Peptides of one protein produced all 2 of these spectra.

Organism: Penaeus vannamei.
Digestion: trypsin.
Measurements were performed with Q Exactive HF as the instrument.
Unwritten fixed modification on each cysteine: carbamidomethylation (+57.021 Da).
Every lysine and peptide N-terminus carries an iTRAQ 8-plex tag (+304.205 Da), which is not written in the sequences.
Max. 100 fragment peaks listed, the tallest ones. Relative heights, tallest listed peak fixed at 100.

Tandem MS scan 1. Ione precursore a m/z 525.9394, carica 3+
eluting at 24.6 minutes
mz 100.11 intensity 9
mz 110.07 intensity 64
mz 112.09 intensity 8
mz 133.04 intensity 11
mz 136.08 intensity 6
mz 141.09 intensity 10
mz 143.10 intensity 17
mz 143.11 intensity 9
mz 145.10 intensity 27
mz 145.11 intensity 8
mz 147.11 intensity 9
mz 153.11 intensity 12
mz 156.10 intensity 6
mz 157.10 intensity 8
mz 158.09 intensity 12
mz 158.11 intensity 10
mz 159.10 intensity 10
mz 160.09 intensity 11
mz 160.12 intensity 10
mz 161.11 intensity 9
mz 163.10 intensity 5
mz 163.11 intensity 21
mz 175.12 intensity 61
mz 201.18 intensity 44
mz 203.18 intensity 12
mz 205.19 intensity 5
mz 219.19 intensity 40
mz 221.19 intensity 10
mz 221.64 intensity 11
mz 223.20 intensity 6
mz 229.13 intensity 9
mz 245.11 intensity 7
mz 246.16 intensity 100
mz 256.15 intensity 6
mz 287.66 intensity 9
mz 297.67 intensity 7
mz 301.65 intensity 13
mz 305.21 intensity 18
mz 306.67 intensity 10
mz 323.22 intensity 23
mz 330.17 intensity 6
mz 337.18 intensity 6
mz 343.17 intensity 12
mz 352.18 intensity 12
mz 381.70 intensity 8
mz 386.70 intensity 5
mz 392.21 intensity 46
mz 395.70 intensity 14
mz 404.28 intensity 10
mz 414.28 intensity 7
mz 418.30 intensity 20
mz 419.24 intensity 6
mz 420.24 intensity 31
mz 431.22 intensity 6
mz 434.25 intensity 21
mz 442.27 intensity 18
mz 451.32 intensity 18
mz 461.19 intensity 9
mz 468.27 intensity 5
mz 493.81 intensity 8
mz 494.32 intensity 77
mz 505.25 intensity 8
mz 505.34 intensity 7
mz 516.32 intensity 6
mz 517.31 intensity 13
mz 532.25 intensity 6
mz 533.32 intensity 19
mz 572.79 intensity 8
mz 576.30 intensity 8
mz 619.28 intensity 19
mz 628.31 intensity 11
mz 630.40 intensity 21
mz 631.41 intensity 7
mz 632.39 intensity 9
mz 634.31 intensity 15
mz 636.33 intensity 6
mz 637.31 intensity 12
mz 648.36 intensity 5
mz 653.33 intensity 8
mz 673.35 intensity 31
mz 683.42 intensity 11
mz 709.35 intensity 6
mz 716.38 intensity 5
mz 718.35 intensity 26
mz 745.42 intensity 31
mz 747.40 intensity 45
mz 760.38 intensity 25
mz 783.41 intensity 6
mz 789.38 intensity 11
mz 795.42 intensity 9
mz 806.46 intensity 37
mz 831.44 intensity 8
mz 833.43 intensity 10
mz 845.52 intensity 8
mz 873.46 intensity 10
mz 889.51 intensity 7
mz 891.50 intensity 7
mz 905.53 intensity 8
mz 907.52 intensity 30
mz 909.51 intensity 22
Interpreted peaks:
- y1, 175.12
- y4, 505.25
- y5, 576.30
- y6, 673.35
- y6^2+, 337.18
- y7, 760.38
- y8, 873.46
- b1, 442.27
- b1^2+, 221.64
- b2^2+, 301.65
- b3^2+, 352.18
- y1-17, 158.09
- b3-18^2+, 343.17
- a1, 414.28
- immonium H, 110.07
- immonium R-17, 112.09
- immonium C(cam), 133.04
Interpretation: HCTISPAGCLR [almost certain, 99%]

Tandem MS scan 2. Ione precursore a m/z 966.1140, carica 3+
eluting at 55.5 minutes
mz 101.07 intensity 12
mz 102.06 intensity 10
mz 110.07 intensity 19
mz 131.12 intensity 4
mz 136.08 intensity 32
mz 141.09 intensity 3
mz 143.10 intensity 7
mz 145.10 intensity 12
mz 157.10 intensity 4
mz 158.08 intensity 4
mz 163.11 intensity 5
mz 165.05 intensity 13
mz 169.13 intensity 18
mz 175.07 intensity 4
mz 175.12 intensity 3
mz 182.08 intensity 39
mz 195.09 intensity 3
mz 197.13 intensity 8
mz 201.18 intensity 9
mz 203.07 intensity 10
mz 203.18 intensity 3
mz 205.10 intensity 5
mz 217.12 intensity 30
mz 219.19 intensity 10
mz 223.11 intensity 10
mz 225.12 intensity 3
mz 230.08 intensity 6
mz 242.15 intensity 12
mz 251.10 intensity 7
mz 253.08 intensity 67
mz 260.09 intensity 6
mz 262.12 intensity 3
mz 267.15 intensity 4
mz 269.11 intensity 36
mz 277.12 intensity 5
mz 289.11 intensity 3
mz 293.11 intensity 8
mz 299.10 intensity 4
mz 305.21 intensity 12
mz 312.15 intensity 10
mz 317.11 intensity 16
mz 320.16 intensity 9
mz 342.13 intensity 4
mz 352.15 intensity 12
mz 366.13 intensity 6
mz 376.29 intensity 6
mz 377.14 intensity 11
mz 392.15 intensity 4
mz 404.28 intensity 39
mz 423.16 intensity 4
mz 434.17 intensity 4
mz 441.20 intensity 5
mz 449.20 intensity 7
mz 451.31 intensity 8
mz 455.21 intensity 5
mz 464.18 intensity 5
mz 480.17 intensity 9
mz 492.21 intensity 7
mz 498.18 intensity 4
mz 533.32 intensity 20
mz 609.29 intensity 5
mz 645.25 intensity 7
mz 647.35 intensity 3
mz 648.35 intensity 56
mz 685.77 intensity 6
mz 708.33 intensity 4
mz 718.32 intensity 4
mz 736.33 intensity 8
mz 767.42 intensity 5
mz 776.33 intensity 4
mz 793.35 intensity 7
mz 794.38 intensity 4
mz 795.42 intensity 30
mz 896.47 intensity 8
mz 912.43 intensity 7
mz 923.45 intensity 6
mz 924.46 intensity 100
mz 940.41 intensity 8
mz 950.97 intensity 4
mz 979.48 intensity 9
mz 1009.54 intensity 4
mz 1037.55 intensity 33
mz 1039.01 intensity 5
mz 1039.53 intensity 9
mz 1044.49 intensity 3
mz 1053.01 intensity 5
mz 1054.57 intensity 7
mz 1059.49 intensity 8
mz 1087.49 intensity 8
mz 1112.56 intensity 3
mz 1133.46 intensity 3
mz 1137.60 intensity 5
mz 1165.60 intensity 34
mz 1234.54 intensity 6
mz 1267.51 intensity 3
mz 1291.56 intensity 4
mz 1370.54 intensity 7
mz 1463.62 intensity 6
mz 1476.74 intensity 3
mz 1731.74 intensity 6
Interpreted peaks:
- y1, 182.08
- y2, 269.11
- y5, 498.18
- y6, 645.25
- y10, 1133.46
- y12, 1291.56
- y16, 1731.74
- b1, 404.28
- b2, 533.32
- b3, 648.35
- b4, 795.42
- b5, 924.46
- b6, 1037.55
- b7, 1165.60
- b10, 1476.74
- b14^2+, 950.97
- b15^2+, 979.48
- b16^2+, 1053.01
- y2-18, 251.10
- y3-18, 366.13
- y4-18, 423.16
- y5-18, 480.17
- b16-17^2+, 1044.49
- a1, 376.29
- a4, 767.42
- a5, 896.47
- a7, 1137.60
- PV-28 internal, 169.13
- DS-28 internal, 175.07
- HG internal, 195.09
- PV internal, 197.13
- DS internal, 203.07
- GF internal, 205.10
- GGD internal, 230.08
- LQ internal, 242.15
- GDS internal, 260.09
- FGG internal, 262.12
- FE internal, 277.12
- PVD internal, 312.15
- GGDS internal, 317.11
- FGGD internal, 377.14
- EDF internal, 392.15
- PVDE internal, 441.20
- immonium Q, 101.07
- immonium E, 102.06
- immonium H, 110.07
- immonium Y, 136.08
Interpretation: VEDFELQPVDEGTHGFFFGGDSY [almost certain, 99%]

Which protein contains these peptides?
Gelsolin (C7M84_011321, A0A3R7MUZ7).

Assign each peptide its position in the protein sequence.
VEDFELQPVDEGTHGFFFGGDSY (405-427), HCTISPAGCLR (628-638).

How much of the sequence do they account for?
Sequence coverage is 5% (34 of 730 residues).